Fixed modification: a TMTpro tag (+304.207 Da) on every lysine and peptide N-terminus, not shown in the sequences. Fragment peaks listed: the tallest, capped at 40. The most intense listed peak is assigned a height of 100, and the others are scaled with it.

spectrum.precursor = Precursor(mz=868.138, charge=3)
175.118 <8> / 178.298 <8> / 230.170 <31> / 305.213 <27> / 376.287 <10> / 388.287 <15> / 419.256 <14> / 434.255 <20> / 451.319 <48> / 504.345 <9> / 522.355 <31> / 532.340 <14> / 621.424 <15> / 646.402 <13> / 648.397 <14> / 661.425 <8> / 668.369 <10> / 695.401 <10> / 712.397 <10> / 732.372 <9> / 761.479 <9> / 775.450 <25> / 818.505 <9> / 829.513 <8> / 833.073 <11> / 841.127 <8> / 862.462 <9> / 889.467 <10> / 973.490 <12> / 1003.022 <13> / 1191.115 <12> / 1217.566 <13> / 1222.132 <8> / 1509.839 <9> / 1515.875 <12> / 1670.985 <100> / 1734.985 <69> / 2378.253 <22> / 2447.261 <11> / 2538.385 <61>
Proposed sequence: NLYYDEDQKLNM[+15.9949]K
Match confidence: 99%
Modifications: oxidation on M12
Formula: C97[13C]21H187N21[15N]6O35S
Calculated monoisotopic mass: 2601.3930 Da
Share of listed intensity explained: 28%
Bond coverage: 9 of 12
Stretches of unproven order: Y4-D5, E6-D7, Q8-K9
Ion assignments:
m/z 305.213: whole tag
m/z 419.256: b1
m/z 451.319: y1
m/z 504.345: a2
m/z 532.340: b2
m/z 648.397: y3-CH4SO
m/z 695.401: b3
m/z 712.397: y3
m/z 761.479: y4-CH4SO
m/z 862.462: precursor-NH3+++
m/z 889.467: b9++
m/z 973.490: b5
m/z 1003.022: b11++
m/z 1217.566: b7

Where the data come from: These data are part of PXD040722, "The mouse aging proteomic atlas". Source organism: Mus musculus. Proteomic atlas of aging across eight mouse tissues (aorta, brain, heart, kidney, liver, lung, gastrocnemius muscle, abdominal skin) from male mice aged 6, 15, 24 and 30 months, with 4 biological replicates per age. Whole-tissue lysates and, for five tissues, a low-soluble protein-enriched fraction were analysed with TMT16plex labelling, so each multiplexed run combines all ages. Experimental condition: strain: C57BL/6J; genotype: wild type; mixed in run: ages 6, 15, 24 and 30 months. Enzyme: trypsin. Recorded on Orbitrap Fusion Lumos.